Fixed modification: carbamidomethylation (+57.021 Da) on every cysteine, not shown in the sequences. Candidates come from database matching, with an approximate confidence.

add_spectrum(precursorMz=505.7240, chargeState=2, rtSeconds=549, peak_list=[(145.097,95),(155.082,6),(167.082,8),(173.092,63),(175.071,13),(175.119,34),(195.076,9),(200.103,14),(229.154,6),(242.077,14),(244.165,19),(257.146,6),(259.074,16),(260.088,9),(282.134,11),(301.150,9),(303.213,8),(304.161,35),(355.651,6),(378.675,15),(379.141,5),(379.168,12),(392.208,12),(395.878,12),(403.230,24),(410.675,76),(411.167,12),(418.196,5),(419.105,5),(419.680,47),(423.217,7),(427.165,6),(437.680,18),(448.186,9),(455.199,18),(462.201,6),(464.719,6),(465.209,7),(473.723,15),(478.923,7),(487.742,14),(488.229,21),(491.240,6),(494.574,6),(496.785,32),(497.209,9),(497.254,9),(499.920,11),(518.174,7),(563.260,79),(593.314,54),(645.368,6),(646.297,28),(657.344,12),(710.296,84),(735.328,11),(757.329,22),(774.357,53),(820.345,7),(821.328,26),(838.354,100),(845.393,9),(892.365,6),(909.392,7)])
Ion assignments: y_1 at 175.119, y_2 at 304.161, y_3 at 403.230, y_4 at 563.260, y_4^2 at 282.134, y_5 at 710.296, y_5^2 at 355.651, y_6 at 838.354, y_6^2 at 419.680, y_7 at 909.392, y_7^2 at 455.199, b_2 at 173.092, b_3 at 301.150, b_4 at 448.186, y_5-64 at 646.297, y_6-64 at 774.357, y_6-18 at 820.345, y_6-17 at 821.328, y_6-18^2 at 410.675, y_6-17^2 at 411.167, y_7-64 at 845.393, y_7-17 at 892.365, b_2-18 at 155.082, a_2 at 145.097, prec-64^2 at 473.723, prec-17^2 at 497.209, internal AQ at 200.103
Candidate: TAQM(+15.99)CVER [very high, 99%]
Mods: oxidation on M4
Formula: C38H67N13O15S2
Theoretical neutral mass: 1009.4321 Da
Cleavages seen: 7 of 7
Protein: SWIRM domain-containing protein (TGME49_286920, S8FBF5)
Residues: 525-532
Precursor neutral mass: 1009.433 Da
Order not fixed by the main ion series: none

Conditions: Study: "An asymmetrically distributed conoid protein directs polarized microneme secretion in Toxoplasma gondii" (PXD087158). Material from Toxoplasma gondii ME49 was analysed. Proximity-labelling proteomics in Toxoplasma gondii to map protein neighbourhoods of the inner conoid. CF5-TurboID samples were compared with cytosolic TurboID controls, and N- and C-terminal ICAT TurboID fusions were compared with matching controls, with two to three biological replicates each. The sample: extract: streptavidin enrichment of biotinylated proteins, in-gel tryptic digest. The protease here was trypsin.